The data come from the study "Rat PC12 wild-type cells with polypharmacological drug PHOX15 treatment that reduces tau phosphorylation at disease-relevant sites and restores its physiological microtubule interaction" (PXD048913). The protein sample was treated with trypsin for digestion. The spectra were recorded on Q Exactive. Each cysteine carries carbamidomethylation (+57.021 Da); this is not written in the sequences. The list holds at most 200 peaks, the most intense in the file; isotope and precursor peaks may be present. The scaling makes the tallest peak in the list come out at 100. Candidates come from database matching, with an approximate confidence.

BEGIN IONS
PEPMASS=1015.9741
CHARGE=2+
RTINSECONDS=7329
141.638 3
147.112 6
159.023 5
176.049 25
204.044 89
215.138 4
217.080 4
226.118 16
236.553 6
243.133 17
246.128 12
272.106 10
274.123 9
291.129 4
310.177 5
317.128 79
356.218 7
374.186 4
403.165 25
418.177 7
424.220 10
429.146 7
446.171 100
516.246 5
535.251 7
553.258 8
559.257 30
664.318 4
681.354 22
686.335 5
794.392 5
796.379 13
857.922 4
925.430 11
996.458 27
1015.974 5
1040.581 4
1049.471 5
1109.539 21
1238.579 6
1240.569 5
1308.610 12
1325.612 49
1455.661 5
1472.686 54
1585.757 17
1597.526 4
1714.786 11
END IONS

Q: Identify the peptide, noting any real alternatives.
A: [Carbamyl]-CLELFSELAEDKENYK
Est. probability: 0.90
Could also be: -

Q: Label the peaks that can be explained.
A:
147.112  y1
176.049  a1
204.044  b1
215.138  int. LE-CO
217.080  int. SE
243.133  int. LE
310.177  y2
317.128  b2
356.218  int. LEL
418.177  a3
424.220  y3
446.171  b3
535.251  y4-H2O
553.258  y4
559.257  b4
664.318  y5-NH3
681.354  y5
796.379  y6
857.922  y14^2+
925.430  y7
996.458  y8
1015.974  prec^2+
1109.539  y9
1238.579  y10
1308.610  y11-NH3
1325.612  y11
1455.661  y12-NH3
1472.686  y12
1585.757  y13
1714.786  y14